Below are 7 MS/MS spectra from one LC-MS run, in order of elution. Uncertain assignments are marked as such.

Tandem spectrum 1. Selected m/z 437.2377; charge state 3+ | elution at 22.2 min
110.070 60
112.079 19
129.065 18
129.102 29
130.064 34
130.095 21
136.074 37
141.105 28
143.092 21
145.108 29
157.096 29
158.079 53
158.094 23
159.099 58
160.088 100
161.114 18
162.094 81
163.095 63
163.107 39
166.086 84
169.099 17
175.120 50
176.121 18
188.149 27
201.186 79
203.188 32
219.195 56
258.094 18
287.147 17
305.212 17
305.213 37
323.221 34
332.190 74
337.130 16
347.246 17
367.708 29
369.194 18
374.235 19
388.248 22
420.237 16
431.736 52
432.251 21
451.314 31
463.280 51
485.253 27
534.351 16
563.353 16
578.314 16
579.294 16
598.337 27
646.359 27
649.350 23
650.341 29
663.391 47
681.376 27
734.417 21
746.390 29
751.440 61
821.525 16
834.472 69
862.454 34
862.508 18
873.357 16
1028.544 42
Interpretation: none found

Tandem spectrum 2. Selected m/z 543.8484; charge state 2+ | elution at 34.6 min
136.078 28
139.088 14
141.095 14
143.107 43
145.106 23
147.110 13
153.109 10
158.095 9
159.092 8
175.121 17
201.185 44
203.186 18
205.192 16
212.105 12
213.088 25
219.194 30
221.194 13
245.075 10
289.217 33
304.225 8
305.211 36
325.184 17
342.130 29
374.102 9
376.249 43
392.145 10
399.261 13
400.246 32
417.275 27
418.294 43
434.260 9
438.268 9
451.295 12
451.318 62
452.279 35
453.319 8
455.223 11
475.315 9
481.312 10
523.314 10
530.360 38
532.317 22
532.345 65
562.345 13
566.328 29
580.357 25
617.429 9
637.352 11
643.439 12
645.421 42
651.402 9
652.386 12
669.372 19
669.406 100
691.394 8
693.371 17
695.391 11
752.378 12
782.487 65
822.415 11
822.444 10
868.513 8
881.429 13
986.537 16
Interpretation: [+304.2054]-LGGLGLPR
Confidence: outside chance, 25%
Other candidates: something else [favoured, 75%]
Fragment assignments:
669.406,y7
532.345,b3
418.294,b1
645.421,b4
305.211,cleaved tag
175.121,y1
652.386,y7-NH3
158.095,y1-NH3
617.429,a4
475.315,b2

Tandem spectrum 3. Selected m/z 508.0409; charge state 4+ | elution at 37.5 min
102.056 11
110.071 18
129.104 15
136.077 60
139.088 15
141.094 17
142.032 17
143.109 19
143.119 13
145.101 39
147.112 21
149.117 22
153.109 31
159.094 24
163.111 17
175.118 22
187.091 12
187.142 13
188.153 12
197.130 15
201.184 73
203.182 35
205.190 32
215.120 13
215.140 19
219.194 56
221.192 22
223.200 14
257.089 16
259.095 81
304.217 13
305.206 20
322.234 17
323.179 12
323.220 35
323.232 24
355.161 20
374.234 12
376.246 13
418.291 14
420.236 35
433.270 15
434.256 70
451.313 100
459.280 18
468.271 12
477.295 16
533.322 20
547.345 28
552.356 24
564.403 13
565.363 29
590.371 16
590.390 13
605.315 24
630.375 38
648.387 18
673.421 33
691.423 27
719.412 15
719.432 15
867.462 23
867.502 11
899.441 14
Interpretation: no reliable match

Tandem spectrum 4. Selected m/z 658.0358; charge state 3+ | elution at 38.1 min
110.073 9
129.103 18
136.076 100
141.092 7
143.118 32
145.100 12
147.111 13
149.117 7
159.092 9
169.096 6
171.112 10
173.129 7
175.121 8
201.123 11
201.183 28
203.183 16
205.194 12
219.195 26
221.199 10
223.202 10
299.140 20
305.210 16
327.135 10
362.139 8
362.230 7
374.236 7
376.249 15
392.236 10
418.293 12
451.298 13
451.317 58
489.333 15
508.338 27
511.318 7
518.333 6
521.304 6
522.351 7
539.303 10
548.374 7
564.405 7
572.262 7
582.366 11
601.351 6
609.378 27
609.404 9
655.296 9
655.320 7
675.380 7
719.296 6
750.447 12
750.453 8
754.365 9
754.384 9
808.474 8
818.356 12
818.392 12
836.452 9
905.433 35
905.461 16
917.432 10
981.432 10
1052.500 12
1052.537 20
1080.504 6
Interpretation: unidentified

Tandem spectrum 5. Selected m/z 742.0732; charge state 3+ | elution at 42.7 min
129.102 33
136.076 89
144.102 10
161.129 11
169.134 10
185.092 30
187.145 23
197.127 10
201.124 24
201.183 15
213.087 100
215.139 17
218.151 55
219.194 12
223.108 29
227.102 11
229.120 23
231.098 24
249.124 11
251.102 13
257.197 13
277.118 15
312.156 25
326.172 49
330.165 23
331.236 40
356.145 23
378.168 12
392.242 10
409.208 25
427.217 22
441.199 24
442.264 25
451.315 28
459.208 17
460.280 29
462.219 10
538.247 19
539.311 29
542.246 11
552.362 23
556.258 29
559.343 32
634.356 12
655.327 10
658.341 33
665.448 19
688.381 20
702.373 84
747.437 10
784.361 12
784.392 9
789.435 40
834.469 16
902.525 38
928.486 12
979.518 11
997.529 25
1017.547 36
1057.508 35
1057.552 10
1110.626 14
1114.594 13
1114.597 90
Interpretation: no reliable match

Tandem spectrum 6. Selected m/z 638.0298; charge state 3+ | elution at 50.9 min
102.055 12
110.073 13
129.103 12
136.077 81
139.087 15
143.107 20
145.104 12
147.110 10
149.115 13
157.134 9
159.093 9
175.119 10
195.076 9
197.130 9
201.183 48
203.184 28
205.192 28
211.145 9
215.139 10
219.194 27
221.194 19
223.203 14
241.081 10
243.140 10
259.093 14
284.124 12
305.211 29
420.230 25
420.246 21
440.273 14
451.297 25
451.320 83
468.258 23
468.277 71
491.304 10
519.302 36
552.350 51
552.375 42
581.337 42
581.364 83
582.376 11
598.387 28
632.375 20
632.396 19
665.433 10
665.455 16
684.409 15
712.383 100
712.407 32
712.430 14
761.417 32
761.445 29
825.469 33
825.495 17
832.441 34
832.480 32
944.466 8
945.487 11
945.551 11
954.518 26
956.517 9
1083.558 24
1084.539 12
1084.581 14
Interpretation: unknown

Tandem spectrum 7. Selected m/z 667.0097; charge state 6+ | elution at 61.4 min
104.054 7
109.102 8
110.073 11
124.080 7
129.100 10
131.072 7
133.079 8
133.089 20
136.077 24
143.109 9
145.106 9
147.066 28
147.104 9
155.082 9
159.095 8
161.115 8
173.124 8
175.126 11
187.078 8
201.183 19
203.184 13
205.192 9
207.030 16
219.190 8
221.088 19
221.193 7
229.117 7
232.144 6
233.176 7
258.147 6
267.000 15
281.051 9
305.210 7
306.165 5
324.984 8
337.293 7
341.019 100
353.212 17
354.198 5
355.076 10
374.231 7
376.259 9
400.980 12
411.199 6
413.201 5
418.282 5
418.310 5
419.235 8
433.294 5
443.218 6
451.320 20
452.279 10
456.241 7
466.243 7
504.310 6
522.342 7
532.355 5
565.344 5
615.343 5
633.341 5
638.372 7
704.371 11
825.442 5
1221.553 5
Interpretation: not identified

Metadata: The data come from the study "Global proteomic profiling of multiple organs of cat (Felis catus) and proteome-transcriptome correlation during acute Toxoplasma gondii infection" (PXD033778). Taxonomy: Felis catus. Conditions of this sample: time: 7 days post-infection. Digestion was done with trypsin. These spectra were measured on TripleTOF 5600.